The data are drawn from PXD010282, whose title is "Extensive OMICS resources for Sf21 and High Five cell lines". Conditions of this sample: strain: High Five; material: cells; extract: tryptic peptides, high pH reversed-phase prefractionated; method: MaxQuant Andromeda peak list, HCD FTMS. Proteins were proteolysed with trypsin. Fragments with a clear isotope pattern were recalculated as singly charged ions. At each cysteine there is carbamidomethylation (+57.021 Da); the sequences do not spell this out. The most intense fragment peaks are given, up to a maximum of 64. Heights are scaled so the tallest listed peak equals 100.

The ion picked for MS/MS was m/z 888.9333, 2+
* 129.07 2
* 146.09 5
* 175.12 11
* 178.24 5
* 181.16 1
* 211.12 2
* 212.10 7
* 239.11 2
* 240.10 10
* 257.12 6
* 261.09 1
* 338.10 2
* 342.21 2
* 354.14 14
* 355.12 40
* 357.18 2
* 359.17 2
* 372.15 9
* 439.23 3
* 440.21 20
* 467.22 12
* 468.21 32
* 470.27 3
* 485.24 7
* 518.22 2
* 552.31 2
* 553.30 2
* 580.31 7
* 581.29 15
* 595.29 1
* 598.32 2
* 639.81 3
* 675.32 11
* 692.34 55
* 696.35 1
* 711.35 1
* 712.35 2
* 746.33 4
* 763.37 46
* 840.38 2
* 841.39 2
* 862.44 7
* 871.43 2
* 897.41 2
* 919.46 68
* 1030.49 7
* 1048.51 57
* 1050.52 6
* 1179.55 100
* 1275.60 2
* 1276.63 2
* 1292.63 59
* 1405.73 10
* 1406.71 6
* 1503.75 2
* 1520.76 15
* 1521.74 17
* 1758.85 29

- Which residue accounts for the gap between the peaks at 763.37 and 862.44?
  Taking the difference yields 99.07, in agreement with valine (V), residue mass 99.07.

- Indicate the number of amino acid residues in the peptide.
  Its length is 16 residues.

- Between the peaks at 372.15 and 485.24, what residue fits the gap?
  A residue mass of 113.08, that of leucine or isoleucine (L/I), matches the observed gap of 113.09.

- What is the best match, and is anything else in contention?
  QQDLLMEGVAPGSFER
Estimated confidence: very high, 99%
Competing matches: nothing close

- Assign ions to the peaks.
    175.12 y1
  595.29 y5
  692.34 y6
  763.37 y7
  862.44 y8
  919.46 y9
  1048.51 y10
  1179.55 y11
  1292.63 y12
  1405.73 y13
  1520.76 y14
  257.12 b2
  372.15 b3
  485.24 b4
  598.32 b5
  675.32 y6-NH3
  1030.49 y10-H2O
  1275.60 y12-NH3
  239.11 b2-H2O
  240.10 b2-NH3
  354.14 b3-H2O
  355.12 b3-NH3
  467.22 b4-H2O
  468.21 b4-NH3
  580.31 b5-H2O
  581.29 b5-NH3
  711.35 b6-H2O
  897.41 b8-H2O
  261.09 ME internal
  518.22 PGSFE internal

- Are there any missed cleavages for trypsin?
  The peptide contains none.